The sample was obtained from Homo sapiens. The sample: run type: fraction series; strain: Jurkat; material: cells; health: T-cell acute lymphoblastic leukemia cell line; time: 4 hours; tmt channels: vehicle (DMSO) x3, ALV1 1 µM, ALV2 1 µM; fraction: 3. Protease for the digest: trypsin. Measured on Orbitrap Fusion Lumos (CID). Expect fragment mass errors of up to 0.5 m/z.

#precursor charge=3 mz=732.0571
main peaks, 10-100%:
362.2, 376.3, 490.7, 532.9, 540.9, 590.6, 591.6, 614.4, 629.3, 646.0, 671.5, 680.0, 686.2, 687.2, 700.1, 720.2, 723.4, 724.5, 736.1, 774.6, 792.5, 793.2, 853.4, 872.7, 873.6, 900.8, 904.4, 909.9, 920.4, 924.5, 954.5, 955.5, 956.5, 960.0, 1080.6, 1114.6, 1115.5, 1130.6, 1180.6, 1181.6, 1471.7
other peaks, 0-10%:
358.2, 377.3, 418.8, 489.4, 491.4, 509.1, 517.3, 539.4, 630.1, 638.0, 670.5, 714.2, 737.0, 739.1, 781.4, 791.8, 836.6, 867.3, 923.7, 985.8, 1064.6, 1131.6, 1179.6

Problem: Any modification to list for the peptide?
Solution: Yes. Reportable: a TMT 6/10/11-plex tag on the N-terminus, oxidation on M2 and a TMT 6/10/11-plex tag on K15.

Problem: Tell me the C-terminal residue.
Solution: Lysine [K].

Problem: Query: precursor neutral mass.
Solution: Take the m/z, subtract 1.00728, multiply what remains by 3, and you get 2193.149 Da.

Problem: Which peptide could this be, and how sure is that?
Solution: (+229.16)-LM(+15.99)DGEEPLPMLPSYK(+229.16)
Posterior probability: 0.95

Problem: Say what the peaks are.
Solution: y(4) 723.4; y(7)²⁺ 532.9; b(8) 1130.6; y(1) 376.3; b(10)²⁺ 680.0; b(9)²⁺ 614.4; y(13)²⁺ 853.4; b(14)²⁺ 909.9; y(4)²⁺ 362.2; b(6) 920.4; y(4) M+1 724.5; b(11) 1471.7; y(9)²⁺ 638.0; b(8) M+1 1131.6; y(1)-H2O 358.2; y(7) 1064.6; y(5) 836.6; y(1) M+1 377.3; y(2) 539.4; y(5)²⁺ 418.8

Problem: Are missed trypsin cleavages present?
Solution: Zero.